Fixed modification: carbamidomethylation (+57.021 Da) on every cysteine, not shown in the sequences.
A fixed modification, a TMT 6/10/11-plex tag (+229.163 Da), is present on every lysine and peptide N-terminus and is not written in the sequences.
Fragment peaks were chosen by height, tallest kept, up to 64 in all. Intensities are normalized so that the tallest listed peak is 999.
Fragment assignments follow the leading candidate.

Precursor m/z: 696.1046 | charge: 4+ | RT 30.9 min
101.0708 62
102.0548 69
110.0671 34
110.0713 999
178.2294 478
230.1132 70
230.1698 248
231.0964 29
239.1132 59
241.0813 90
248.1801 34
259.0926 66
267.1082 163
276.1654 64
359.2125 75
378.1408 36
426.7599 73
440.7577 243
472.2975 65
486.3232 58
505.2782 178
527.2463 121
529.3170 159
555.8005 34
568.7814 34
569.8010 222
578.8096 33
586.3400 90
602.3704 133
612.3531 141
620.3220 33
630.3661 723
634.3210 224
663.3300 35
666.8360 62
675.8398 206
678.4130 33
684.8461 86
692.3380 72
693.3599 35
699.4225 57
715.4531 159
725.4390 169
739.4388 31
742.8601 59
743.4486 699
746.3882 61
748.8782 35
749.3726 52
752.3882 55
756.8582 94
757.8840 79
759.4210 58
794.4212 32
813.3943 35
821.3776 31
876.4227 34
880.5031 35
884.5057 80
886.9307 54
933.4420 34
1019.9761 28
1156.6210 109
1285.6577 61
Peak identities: y(4) (527.25); y(5) (884.51); y(8) (1156.62); y(8)^2 (578.81); y(9) (1285.66); y(11)^2 (757.88); y(13)^2 (886.93); y(15)^2 (1019.98); b(1) (359.21); b(2) (472.30); b(3) (529.32); b(4) (630.37); b(5) (743.45); b(6) (880.50); b(6)^2 (440.76); b(7)^2 (505.28); b(8)^2 (569.80); b(9)^2 (634.32); b(10)^2 (684.85); b(11)^2 (748.88); b(12)^2 (813.39); b(16)^3 (752.39); y(11)-17^2 (749.37); b(4)-18 (612.35); b(5)-18 (725.44); b(10)-18^2 (675.84); b(14)-18^2 (876.42); a(4) (602.37); a(5) (715.45); int(TQ) (230.11); int(ET) (231.10); int(HE-28) (239.11); int(EE-18) (241.08); int(EE) (259.09); int(HE) (267.11); int(QK) (486.32); immonium Q (101.07); immonium E (102.05); immonium H (110.07); intact tag (230.17)
Best hit: ELGTLHEEETQEGSQKHEEL
Estimated probability: 99%
Formula: C112[13C]8H191N29[15N]2O44; Calculated monoisotopic mass: 2780.3870 Da; Precursor error: +0.8 ppm; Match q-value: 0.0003; Measured neutral mass: 2780.389 Da; Stretches of unproven order: G13-Q15, H17-L20

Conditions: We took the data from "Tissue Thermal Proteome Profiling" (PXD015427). The biological material was derived from Rattus norvegicus. Enzyme: trypsin. MS2 spectra: HCD, acquired on Q Exactive.